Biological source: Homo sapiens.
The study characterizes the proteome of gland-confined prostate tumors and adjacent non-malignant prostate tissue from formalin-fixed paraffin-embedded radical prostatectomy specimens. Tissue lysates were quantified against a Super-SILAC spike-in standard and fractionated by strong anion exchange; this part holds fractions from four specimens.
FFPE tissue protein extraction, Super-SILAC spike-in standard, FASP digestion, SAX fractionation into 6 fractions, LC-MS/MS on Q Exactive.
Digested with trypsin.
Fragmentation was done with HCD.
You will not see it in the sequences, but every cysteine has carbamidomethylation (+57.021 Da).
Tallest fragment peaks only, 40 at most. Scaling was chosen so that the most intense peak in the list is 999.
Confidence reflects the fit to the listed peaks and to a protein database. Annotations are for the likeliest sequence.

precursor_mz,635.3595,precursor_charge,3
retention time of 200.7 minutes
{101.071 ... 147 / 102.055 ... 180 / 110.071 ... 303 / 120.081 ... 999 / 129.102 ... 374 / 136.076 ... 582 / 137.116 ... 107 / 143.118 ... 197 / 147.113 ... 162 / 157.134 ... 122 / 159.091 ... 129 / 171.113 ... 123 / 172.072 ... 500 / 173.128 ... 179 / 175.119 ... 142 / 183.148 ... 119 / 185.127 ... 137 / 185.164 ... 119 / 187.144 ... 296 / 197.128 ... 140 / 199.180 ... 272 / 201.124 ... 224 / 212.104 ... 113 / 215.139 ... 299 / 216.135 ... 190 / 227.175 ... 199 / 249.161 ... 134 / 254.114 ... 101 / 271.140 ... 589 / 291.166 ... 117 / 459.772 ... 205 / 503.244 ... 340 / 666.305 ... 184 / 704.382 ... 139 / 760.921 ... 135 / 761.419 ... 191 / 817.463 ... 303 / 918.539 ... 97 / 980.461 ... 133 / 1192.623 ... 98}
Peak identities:
ion	m/z
b3	271.140
Y immonium	136.076
b2	172.072
y1-H2O	129.102
y5	503.244
y15 2+	817.463
y14 2+ iso1	761.419
y2-H2O	216.135
y6	666.305
y1	147.113
y13 2+	704.382
y14 2+	760.921
y9	980.461
y3	291.166
b3-NH3	254.114
y11	1192.623
Candidate peptides:
1. NGVILSKLVNSLYPDGSK (prob. 0.90)
PTMs: none
Theoretical neutral mass: 1903.0415 Da
Matched intensity: 45%
Source protein: Transgelin (TAGLN, Q01995)
Residues: 58-75
Organism: Homo sapiens
Order not fixed by the main ion series: N1-G2, S6-K7, L8-V9, N10-L12, P14-D15, G16-S17